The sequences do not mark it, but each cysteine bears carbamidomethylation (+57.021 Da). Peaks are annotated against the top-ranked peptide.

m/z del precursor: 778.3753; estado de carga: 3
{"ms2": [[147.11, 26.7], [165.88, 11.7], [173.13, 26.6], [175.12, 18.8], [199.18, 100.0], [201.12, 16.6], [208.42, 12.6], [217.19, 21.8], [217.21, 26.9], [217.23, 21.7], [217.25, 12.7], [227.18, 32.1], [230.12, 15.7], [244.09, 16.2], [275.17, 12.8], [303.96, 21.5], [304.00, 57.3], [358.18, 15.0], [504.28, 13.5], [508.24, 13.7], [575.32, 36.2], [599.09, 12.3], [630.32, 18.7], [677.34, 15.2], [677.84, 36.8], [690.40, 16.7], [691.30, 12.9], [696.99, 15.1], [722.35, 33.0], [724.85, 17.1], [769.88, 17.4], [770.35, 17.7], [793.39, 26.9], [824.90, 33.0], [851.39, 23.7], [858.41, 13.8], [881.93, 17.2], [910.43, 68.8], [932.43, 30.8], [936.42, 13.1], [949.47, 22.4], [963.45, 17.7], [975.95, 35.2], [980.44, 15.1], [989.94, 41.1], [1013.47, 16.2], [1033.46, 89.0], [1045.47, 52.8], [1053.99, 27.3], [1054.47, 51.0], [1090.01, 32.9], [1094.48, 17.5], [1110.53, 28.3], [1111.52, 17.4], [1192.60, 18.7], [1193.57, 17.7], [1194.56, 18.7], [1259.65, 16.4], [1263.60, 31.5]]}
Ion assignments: 147.11 is y1; 275.17 is y2; 504.28 is y5; 575.32 is y6; 722.35 is y7; 793.39 is y8; 1094.48 is y11; 932.43 is y17^2; 989.94 is y18^2; 1053.99 is y19^2; 227.18 is b2; 677.84 is b11^2; 1045.47 is y19-NH3^2; 199.18 is a2; 230.12 is internal ASA
Possible sequences:
1. ILQDYIEHQVDDAAM(ox)ASAAQK (prob. 99%)
Chemical formula: C99H157N27O36S | Monoisotopic mass: 2332.1005 Da | Mass error: +1.5 ppm | Intensity explained: 33% | Order taken from the database: Y5-V10, D12-A13, S17-A19

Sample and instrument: Taxonomy: Bos taurus. Sample details: material: hypothalamic arcuate nucleus. The digestion used trypsin. Instrument: Q Exactive HF (fragmentation by HCD).